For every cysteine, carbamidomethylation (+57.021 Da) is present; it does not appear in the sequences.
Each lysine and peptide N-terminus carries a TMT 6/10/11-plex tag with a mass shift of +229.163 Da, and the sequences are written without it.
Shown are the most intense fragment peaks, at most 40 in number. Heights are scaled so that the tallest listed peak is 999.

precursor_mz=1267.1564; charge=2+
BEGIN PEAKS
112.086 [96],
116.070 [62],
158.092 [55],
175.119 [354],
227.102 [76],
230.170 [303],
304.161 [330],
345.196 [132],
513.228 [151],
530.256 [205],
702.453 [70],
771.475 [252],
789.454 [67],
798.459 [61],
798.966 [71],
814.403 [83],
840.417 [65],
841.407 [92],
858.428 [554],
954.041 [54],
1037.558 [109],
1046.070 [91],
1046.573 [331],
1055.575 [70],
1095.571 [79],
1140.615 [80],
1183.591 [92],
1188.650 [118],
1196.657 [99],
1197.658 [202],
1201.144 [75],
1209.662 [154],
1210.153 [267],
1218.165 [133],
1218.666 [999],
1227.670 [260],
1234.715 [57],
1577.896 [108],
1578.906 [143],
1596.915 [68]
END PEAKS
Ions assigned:
ion	m/z
y1	175.119
y2	304.161
y4	530.256
y7	858.428
y10	1183.591
b1	345.196
b2	702.453
y1-NH3	158.092
y4-NH3	513.228
y7-H2O	840.417
y7-NH3	841.407
y16-H3PO4++	1046.070
b3-H3PO4	771.475
b10-H3PO4	1577.896
b10-H3PO4++	789.454
precursor-H3PO4++	1218.165
internal EP	227.102
immonium R-NH3	112.086
cleaved tag	230.170
b10-H3PO4 13C	1578.906
Top candidate: DKS(ph)PVREPIDNLTPEER
Posterior probability: 99%
Formula: C100[13C]8H180N27[15N]2O38P
Calculated mass: 2532.2991 Da
Precursor mass error: -0.3 ppm
Share of listed intensity explained: 51%
Bonds covered: 7 of 16
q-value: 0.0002
Species: Homo sapiens

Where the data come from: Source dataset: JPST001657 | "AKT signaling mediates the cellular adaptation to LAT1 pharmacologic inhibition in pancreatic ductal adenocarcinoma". Taxon: Homo sapiens. Protease used: trypsin. The mass spectrometer used for acquisition was Q Exactive.